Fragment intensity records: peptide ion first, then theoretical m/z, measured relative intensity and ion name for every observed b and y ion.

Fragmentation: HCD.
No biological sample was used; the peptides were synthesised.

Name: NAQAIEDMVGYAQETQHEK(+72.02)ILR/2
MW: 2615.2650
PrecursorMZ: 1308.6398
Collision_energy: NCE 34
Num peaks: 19
175.119 50 y1
186.087 16 b2
288.203 18 y2
314.146 79 b3
385.183 100 b4
401.287 8 y3
498.267 20 b5
601.403 30 y4
730.446 9 y5
742.337 15 b7
867.505 13 y6
1096.611 19 y8
1225.654 17 y9
1251.618 36 y21++
1353.712 21 y10
1424.749 26 y11
1587.812 21 y12
1644.834 44 y13
1743.902 17 y14

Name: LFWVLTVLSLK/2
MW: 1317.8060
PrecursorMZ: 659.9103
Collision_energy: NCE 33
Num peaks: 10
147.113 98 y1
260.197 10 y2
261.160 63 b2
347.229 100 y3
460.313 39 y4
529.834 14 y9++
659.392 9 b5
660.429 65 y6
773.513 41 y7
1058.661 69 y9

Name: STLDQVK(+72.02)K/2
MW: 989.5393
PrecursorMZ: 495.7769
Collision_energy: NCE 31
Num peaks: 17
147.113 32 y1
189.087 67 b2
287.682 1 y4++
302.171 2 b3
345.195 1 y5++
347.229 51 y2
401.737 12 y6++
417.198 5 b4
446.297 24 y3
452.261 14 y7++
545.257 2 b5
574.356 26 y4
644.325 2 b6
689.383 100 y5
802.467 75 y6
844.441 1 b7
903.515 3 y7

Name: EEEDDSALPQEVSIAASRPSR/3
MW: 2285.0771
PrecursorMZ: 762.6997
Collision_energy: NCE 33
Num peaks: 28
175.119 3 y1
180.106 1 y3++
259.092 7 b2
359.204 3 y3
372.709 1 y7++
388.135 1 b3
472.767 2 y9++
522.301 5 y10++
586.823 3 y11++
602.337 1 y5
618.189 1 b5
650.852 4 y12++
673.374 1 y6
699.378 100 y13++
705.221 1 b6
744.411 2 y7
755.920 26 y14++
776.258 1 b7
791.439 19 y15++
834.955 24 y16++
892.469 14 y17++
944.527 1 y9
949.982 16 y18++
1014.503 14 y19++
1043.596 1 y10
1079.025 1 y20++
1172.638 1 y11
1397.750 2 y13

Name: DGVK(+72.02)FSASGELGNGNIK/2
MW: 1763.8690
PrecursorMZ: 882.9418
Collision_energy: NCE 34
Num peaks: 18
147.113 49 y1
173.056 6 b2
260.197 23 y2
272.124 34 b3
374.240 9 y3
431.261 34 y4
472.240 44 b4
545.304 14 y5
602.326 47 y6
619.309 8 b5
706.341 11 b6
715.410 36 y7
901.474 42 y9
988.506 55 y10
1059.543 31 y11
1146.575 100 y12
1220.579 10 b12
1293.643 88 y13

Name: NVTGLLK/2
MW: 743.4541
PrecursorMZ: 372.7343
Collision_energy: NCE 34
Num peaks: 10
147.113 100 y1
214.119 8 b2
260.197 70 y2
266.179 2 y5++
315.166 1 b3
372.188 72 b4
373.281 16 y3
430.302 28 y4
531.350 46 y5
630.419 4 y6

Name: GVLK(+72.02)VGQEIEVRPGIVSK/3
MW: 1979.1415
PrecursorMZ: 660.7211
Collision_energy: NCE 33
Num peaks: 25
147.113 17 y1
157.097 16 b2
234.145 31 y2
270.181 15 b3
333.213 9 y3
428.274 5 y8++
446.297 2 y4
470.297 15 b4
549.338 12 y10++
569.366 4 b5
600.372 18 y6
613.859 13 y11++
677.888 9 y12++
706.399 100 y13++
755.933 100 y14++
855.541 21 y8
855.991 34 y15++
912.533 13 y16++
984.584 42 y9
1097.668 32 y10
1224.683 3 b11
1226.710 27 y11
1354.769 4 y12
1411.790 25 y13
1510.859 7 y14

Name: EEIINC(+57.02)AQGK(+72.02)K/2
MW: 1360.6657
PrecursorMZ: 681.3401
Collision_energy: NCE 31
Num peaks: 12
147.113 22 y1
259.092 100 b2
302.177 1 y5++
347.229 7 y2
372.177 25 b3
404.250 34 y3
485.261 1 b4
495.755 4 y8++
532.309 9 y4
599.304 3 b5
603.346 22 y5
830.371 4 b7

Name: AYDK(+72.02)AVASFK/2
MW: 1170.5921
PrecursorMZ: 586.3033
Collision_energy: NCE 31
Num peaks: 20
147.113 58 y1
235.108 53 b2
276.163 14 y5++
294.181 20 y2
350.135 14 b3
381.213 49 y3
396.200 2 b7++
411.740 7 y7++
452.250 47 y4
469.253 11 y8++
513.251 15 b9++
550.251 6 b4
550.785 14 y9++
551.319 61 y5
621.288 16 b5
622.356 84 y6
720.356 2 b6
822.472 36 y7
937.499 100 y8
1100.562 5 y9

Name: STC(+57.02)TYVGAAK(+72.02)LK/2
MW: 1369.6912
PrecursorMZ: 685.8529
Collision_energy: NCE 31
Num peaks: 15
147.113 24 y1
189.087 32 b2
260.197 20 y2
330.208 1 y6++
450.165 1 b4
460.313 23 y3
461.274 2 y8++
531.350 20 y4
602.387 12 y5
612.800 5 b11++
659.409 100 y6
758.477 76 y7
769.319 4 b7
921.540 57 y8
1022.588 36 y9

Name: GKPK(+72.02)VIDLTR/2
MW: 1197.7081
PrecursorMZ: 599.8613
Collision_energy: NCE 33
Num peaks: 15
175.119 9 y1
186.124 9 b2
276.167 2 y2
283.176 1 b3
389.251 12 y3
458.777 2 y7++
504.278 6 y4
507.303 100 y8++
571.351 3 y9++
582.361 1 b5
617.362 16 y5
716.430 31 y6
810.472 1 b7
916.546 15 y7
1013.599 47 y8

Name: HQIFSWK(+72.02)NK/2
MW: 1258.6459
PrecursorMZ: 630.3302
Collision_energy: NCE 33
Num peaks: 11
147.113 81 y1
261.156 43 y2
266.125 88 b2
461.272 31 y3
613.309 31 b5
647.351 29 y4
734.383 49 y5
881.452 39 y6
994.536 74 y7
1113.548 21 b8
1122.594 100 y8

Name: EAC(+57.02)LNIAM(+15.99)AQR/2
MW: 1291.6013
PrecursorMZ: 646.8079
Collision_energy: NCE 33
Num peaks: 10
175.119 100 y1
201.087 5 b2
303.178 5 y2
374.215 6 y3
546.768 8 y9++
592.287 21 y5
705.371 12 y6
819.414 22 y7
932.498 7 y8
1092.529 13 y9